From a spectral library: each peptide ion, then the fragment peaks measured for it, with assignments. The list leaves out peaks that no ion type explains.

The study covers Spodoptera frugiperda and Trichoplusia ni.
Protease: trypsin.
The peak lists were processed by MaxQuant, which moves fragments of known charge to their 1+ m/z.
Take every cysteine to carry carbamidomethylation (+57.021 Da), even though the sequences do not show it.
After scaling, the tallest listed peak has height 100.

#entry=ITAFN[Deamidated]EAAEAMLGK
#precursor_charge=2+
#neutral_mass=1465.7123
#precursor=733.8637
    120.081 : 34 = imm(F)
    129.102 : 4 = y1-H2O
    145.098 : 5 = internal TA-CO
    147.113 : 4 = y1
    155.083 : 3 = internal TA-H2O
    173.092 : 7 = internal TA
    187.145 : 30 = a2
    197.129 : 64 = b2-H2O
    204.135 : 17 = y2
    215.139 : 52 = b2
    217.081 : 5 = internal N[Deamidated]E-CO
    245.076 : 4 = internal N[Deamidated]E
    268.166 : 50 = b3-H2O
    272.126 : 4 = internal EAA
    286.176 : 4 = b3
    316.117 : 5 = internal N[Deamidated]EA
    317.219 : 8 = y3
    448.260 : 8 = y4
    519.295 : 11 = y5
    648.348 : 5 = y6
    719.374 : 13 = y7
    790.411 : 44 = y8
    919.452 : 18 = y9
    1034.487 : 100 = y10
    1181.556 : 32 = y11
    1252.583 : 40 = y12
Confidence: confident, 99%